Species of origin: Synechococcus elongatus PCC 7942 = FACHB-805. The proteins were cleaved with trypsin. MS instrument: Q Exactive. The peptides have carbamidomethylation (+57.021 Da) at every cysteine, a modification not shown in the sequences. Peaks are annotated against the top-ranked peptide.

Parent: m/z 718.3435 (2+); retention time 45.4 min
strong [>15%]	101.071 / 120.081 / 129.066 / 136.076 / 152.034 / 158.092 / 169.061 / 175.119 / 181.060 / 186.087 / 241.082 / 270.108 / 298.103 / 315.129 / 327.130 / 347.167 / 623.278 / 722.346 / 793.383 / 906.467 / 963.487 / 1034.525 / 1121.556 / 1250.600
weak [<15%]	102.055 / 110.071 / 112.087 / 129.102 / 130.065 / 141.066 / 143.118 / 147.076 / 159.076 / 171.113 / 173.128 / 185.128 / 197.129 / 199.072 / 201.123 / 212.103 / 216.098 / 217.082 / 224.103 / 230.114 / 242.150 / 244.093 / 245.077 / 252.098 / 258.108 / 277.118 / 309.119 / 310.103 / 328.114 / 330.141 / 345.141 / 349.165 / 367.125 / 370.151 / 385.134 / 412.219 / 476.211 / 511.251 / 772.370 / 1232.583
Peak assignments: imm(Q) = 101.071, imm(E) = 102.055, imm(R-NH3) = 112.087, imm(F) = 120.081, int(AG) = 129.066, int(SA-H2O) = 141.066, int(GI-CO) = 143.118, a(2) = 158.092, int(SA) = 159.076, b(2)-NH3 = 169.061, int(GI) = 171.113, y(1) = 175.119, int(IA) = 185.128, b(2) = 186.087, int(ES-H2O) = 199.072, int(SAG) = 216.098, int(ES) = 217.082, int(QE-CO) = 230.114, int(AGI) = 242.150, int(QE) = 258.108, int(FE) = 277.118, b(3)-NH3 = 298.103, b(3) = 315.129, int(QES-H2O) = 327.130, y(3)-NH3 = 330.141, int(QES) = 345.141, y(3) = 347.167, b(4)-NH3 = 385.134, y(4) = 476.211, y(5) = 623.278, y(6) = 722.346, y(7) = 793.383, y(8) = 906.467, y(9) = 963.487, y(10) = 1034.525, y(11) = 1121.556, y(12)-H2O = 1232.583, y(12) = 1250.600
Top candidate: GQESAGIAVFEGDR 0.99
Modified residues: none
Molecular formula: C60H94N18O23
Calculated monoisotopic mass: 1434.6739 Da
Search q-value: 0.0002
From protein: Amidophosphoribosyltransferase (purF, Q55038)
Taxon: Synechococcus elongatus
Order not fixed by the main ion series: G1-Q2, G12-D13